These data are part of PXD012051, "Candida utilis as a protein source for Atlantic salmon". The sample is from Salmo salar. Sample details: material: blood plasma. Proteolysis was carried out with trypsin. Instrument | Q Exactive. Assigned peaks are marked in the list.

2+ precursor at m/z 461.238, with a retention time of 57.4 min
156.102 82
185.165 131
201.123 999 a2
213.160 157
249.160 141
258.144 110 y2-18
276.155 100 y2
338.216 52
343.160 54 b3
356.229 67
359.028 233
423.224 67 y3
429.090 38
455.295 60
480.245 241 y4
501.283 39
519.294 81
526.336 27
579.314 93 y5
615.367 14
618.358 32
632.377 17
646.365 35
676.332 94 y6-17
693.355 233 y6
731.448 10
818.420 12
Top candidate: DINVGFEK
P(correct): 0.99
Molecular formula: C41H64N10O14
Theoretical neutral mass: 920.4603 Da
Share of listed intensity explained: 62%
Cleavages seen: 5 of 7
Source protein: Vitronectin (LOC106581031, A0A1S3NSE7)
Residues: 327-334
Protein's organism: Salmo salar
Measured neutral mass: 920.461 Da
Residues whose order the peaks leave open: D1-I2, E7-K8